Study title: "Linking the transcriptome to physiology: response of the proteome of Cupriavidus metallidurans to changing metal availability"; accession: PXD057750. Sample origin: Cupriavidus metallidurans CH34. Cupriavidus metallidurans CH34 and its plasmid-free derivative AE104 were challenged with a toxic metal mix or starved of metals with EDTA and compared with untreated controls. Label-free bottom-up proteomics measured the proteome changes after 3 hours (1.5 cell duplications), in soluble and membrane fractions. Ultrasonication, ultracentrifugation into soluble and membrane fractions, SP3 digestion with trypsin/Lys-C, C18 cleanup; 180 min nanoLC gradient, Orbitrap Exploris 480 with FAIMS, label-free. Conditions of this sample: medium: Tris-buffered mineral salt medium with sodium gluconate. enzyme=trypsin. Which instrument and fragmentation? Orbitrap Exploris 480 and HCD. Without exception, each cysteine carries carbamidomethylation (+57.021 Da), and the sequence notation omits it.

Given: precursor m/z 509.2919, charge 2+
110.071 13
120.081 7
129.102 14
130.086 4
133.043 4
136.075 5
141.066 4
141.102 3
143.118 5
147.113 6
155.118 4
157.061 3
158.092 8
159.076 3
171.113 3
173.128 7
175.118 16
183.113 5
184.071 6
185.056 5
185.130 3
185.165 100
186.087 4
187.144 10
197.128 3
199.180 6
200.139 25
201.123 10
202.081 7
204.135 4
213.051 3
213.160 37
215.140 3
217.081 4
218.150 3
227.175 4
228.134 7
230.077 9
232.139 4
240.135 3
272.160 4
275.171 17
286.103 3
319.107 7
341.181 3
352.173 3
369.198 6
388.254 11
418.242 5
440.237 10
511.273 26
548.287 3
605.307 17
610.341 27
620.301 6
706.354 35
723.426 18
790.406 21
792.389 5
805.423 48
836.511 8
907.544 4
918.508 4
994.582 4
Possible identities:
1. VIVTGCLGAK (confidence 99%)
PTMs: only the fixed ones
Calculated monoisotopic mass: 1016.5689 Da
Precursor error: +0.4 ppm
Cleavages seen: 9 of 9
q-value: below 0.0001
Source protein: Ribosomal protein uS12 methylthiotransferase RimO (rimO, Q1LNN2)
Location: 80-89
Observed mass: 1016.569 Da
Explained peaks: 147.113: y1+, 218.150: y2+, 275.171: y3+, 388.254: y4+, 548.287: y5+, 605.307: y6+, 706.354: y7+, 805.423: y8+, 918.508: y9+, 213.160: b2+, 129.102: y1-H2O+, 130.086: y1-NH3+, 200.139: y2-H2O+, 201.123: y2-NH3+, 185.165: a2+, 141.066: int(TG-H2O), 143.118: int(LG-CO), 159.076: int(TG), 171.113: int(LG), 319.107: int(TGC), 133.043: imm C(cam)
Looks chimeric with: NDSSESALIVAAHGR (3+, m/z 509.59): 175.118: y1+, 230.077: b2+, 232.139: y2+, 369.198: y3+, 440.237: y4+, 511.273: y5+, 610.341: y6+, 723.426: y7+, 836.511: y8+, 907.544: y9+, 994.582: y10+